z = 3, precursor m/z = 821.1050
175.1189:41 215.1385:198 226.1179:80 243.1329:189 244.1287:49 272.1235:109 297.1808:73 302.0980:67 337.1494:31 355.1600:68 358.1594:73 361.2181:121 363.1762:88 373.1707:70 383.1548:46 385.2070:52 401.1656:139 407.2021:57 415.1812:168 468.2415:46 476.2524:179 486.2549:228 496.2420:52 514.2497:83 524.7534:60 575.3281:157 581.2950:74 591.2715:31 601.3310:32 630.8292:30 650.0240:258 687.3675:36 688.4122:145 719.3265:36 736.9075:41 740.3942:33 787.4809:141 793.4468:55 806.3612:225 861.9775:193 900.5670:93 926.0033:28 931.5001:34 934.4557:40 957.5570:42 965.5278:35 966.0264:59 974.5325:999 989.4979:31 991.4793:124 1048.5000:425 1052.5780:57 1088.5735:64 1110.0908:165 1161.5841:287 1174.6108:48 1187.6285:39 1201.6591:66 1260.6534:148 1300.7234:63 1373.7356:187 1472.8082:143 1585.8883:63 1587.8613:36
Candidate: IEDGVPQHLVLVLGGKSQDDVSR (confidence 99%)
Mods: none; Molecular formula: C106H177N31O36; Monoisotopic mass: 2460.2973 Da; Intensity explained: 82%; Bond coverage: 20 of 22; Protein match: Collagen alpha-3(VI) chain (COL6A3, P12111); Protein positions: 1536-1558; Order taken from the database: V21-S22
Marked peaks:
y1	175.1189
a2	215.1385
internal PQ	226.1179
b2	243.1329
internal DGV	272.1235
internal EDG	302.0980
b3	358.1594
y3	361.2181
internal PQH	363.1762
internal EDGV	401.1656
b4	415.1812
b9-H2O²⁺	486.2549
y9²⁺	496.2420
b5	514.2497
y10²⁺	524.7534
internal PQHLV	575.3281
y11²⁺	581.2950
y5	591.2715
b11²⁺	601.3310
y12²⁺	630.8292
y13²⁺	687.3675
internal PQHLVL	688.4122
y6	719.3265
y14²⁺	736.9075
y21³⁺	740.3942
y15²⁺	793.4468
y7	806.3612
y16²⁺	861.9775
y17²⁺	926.0033
y8	934.4557
y18-H2O²⁺	965.5278
y18-NH3²⁺	966.0264
y18²⁺	974.5325
b9	989.4979
y9	991.4793
y10	1048.5000
y20²⁺	1052.5780
b10	1088.5735
y21²⁺	1110.0908
y11	1161.5841
y22²⁺	1174.6108
b11	1201.6591
y12	1260.6534
b12	1300.7234
y13	1373.7356
y14	1472.8082
y15	1585.8883

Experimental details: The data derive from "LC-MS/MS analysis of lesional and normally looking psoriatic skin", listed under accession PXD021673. The sample analysed here came from Homo sapiens. Sample details: material: healthy skin; clinical group: healthy volunteer. Proteolytic enzyme: trypsin. MS2 spectra: HCD, acquired on Q Exactive.